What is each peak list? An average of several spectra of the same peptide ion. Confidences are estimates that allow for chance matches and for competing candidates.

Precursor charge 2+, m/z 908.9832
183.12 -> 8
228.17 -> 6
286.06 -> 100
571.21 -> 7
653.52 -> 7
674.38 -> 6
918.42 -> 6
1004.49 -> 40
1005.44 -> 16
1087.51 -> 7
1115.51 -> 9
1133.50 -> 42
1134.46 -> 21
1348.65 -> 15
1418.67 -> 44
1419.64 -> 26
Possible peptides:
1) VWIADVESGEARPLFK, very likely, 90%
Cleavages seen: 5 of 15; Residues the ladder does not order: V1-W2, D5-V6, S8-K16
Annotation: 286.06 b2; 1418.67 y13; 1133.50 y10; 1004.49 y9; 1419.64 y13 isotope; 1134.46 y10 isotope; 1005.44 y9 isotope; 1115.51 y10-H2O; 674.38 y12^2+

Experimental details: Species of origin: Zea mays. Fragmented by HCD. Expect fragment mass errors of up to 0.5 m/z.